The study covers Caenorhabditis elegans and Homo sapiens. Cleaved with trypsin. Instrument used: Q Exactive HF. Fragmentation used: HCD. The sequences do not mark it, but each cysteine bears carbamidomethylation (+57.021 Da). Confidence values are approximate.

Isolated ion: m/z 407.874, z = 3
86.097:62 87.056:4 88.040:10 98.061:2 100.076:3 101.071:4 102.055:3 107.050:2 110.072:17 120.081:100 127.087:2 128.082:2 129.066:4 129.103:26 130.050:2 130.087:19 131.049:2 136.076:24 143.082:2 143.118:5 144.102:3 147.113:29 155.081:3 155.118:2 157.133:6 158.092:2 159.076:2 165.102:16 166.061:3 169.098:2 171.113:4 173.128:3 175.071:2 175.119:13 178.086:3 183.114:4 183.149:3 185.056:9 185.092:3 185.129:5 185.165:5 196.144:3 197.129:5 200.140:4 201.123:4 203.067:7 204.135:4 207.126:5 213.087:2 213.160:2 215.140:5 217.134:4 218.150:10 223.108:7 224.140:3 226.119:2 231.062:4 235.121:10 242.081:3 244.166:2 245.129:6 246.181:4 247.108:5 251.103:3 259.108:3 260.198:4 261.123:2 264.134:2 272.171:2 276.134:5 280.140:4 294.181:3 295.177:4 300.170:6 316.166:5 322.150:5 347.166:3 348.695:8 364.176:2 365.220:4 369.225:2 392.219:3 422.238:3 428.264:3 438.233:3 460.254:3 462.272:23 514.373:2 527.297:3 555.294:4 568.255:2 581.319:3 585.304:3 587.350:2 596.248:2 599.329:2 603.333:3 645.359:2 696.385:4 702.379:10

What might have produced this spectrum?
  FQYSPHPFAK (prob. 0.99)

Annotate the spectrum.
101.071 = immonium Q, 110.072 = immonium H, 120.081 = immonium F, 129.103 = y1-H2O, 130.087 = y1-NH3, 136.076 = immonium Y, 147.113 = y1, 183.114 = y3²⁺, 200.140 = y2-H2O, 201.123 = y2-NH3, 218.150 = y2, 259.108 = b2-NH3, 276.134 = b2, 300.170 = y5²⁺, 316.166 = y8³⁺, 322.150 = int SPH, 348.695 = y6²⁺, 365.220 = y3, 392.219 = y7²⁺, 462.272 = y4, 599.329 = y5, 696.385 = y6